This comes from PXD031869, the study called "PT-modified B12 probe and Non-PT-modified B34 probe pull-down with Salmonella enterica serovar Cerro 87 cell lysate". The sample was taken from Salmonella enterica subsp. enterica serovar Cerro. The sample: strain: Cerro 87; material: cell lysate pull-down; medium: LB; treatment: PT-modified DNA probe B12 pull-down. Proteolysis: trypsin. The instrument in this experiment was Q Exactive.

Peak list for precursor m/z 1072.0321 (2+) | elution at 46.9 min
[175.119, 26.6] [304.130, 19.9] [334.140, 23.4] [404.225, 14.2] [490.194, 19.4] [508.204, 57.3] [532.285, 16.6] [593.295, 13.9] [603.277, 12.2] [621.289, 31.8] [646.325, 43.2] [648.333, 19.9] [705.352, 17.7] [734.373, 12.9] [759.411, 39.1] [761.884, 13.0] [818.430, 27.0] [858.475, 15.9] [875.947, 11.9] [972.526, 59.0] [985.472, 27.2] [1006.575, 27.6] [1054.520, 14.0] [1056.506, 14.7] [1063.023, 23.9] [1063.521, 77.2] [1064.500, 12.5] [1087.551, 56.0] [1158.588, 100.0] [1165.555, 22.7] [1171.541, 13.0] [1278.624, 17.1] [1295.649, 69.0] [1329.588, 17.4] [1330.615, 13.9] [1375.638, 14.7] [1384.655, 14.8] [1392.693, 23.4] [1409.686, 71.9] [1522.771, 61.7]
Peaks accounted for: 175.119: y1 +R, 404.225: y3 +QT, 532.285: y4 +Q, 646.325: y5 +N, 759.411: y6 +I, 858.475: y7 +V, 972.526: y8 +N, 1087.551: y9 +D, 1158.588: y10 +A, 1295.649: y11 +H, 648.333: y11++, 1409.686: y12 +N, 705.352: y12++, 1522.771: y13 +L, 761.884: y13++, 818.430: y14++ +I, 875.947: y15++ +D, 508.204: b5, 621.289: b6 +I, 734.373: b7 +L, 985.472: b9 +NH, 1056.506: b10 +A, 1171.541: b11 +D, 1384.655: b13 +NV, 1278.624: y11-NH3, 304.130: b3-H2O, 490.194: b5-H2O, 603.277: b6-H2O, 593.295: a6, 1063.023: precursor-H2O++, 1063.521: precursor-NH3++, 334.140: internal FAD
Best candidate: SSFADILNHADNVINQQTR 99%
Modifications: none
Molecular formula: C90H143N29O32
Theoretical neutral mass: 2142.0454 Da
Matched intensity: 88%
Cleavages seen: 14 of 18
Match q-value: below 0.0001
Stretches of unproven order: S1-A4, Q17-T18